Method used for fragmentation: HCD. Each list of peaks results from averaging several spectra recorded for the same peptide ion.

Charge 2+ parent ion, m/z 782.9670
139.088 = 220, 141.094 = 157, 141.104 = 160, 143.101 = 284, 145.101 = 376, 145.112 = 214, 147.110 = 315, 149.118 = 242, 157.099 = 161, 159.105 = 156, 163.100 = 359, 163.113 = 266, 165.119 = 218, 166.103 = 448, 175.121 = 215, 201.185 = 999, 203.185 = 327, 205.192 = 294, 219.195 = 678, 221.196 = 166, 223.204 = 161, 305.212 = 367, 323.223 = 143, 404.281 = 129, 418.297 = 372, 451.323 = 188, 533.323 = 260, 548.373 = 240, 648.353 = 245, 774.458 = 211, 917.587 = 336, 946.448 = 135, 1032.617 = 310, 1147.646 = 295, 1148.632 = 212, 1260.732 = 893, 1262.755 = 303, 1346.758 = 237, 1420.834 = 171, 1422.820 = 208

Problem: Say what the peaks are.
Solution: whole tag (305.212) | b1 (418.297) | y1 (451.323) | b2 (533.323) | y2 (548.373) | b3 (648.353) | p-NH3^2 (774.458) | y5 (917.587) | y6 (1032.617) | y7 (1147.646) | y7 M+1 (1148.632)

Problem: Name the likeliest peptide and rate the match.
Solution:
1. (itraq8)-LDDVNRPK(itraq8) - 99%

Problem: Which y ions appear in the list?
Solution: y1, y2, y5, y6 and y7.

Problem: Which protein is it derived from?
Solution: CDP-diacylglycerol--serine O-phosphatidyltransferase PssA (pssA, P23830), residues 200 to 207.

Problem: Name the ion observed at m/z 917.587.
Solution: m/z 917.587, ion y5, the last 5 residues (VNRPK), charge 1+.